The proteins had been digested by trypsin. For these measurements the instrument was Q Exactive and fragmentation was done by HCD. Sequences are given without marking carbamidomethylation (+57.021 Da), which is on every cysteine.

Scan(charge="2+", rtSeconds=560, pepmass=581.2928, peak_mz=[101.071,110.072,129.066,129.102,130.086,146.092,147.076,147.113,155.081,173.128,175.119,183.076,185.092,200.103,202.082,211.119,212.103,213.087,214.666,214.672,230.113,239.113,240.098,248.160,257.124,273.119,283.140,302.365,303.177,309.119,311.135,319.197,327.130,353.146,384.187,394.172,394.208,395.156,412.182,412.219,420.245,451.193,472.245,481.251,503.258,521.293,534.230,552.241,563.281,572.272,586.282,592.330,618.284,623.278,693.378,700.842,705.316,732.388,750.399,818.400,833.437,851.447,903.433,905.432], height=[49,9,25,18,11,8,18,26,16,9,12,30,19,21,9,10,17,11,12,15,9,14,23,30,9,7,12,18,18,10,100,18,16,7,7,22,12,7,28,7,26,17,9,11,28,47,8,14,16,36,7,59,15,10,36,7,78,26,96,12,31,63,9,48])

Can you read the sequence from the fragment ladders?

Precursor neutral mass is 1160.571 Da (m/z 581.2928, charge state 2+).

y series, reading in from the C-terminus, initial value water plus a proton (19.018):
y1 147.113: +128.095 = K
y2 248.160: +101.047 = T
y3 319.197: +71.037 = A
y4 420.245: +101.048 = T
y5 521.293: +101.048 = T
y6 592.330: +71.037 = A
y7 693.378: +101.048 = T
y8 750.399: +57.021 = G
y9 851.447: +101.048 = T
The gap from the last y ion to the whole peptide (MH+) is 310.13, which corresponds to maybe F + Y; order not shown

Reading the b ions from the N-terminus, with a proton (1.007) as the start:
b(n) 183.076: +182.069 = a stretch that the mass alone does not identify
b(n) 311.135: +128.059 = Q
b(n) 412.182: +101.047 = T

Reading, N- to C-terminus: [182.069]QTGTATTATK (unresolved stretches are given as masses).

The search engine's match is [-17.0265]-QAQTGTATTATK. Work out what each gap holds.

182.069 Da is [-17.0265]-QA, whose residues add up to 182.069.
Peptide mass: 1160.567 Da (calculated).

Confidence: high
Fragment ions: 101.071 imm Q, 129.102 y1-H2O, 130.086 y1-NH3, 147.113 y1, 155.081 a2, 183.076 b2, 200.103 int AQ, 212.103 int QT-H2O, 230.113 int QT, 248.160 y2, 283.140 a3, 311.135 b3, 319.197 y3, 384.187 a4, 394.172 b4-H2O, 395.156 b4-NH3, 412.182 b4, 420.245 y4, 451.193 b5-H2O, 481.251 y10-H2O²⁺, 521.293 y5, 552.241 b6-H2O, 592.330 y6, 623.278 b7-H2O, 693.378 y7, 732.388 y8-H2O, 750.399 y8, 833.437 y9-H2O, 851.447 y9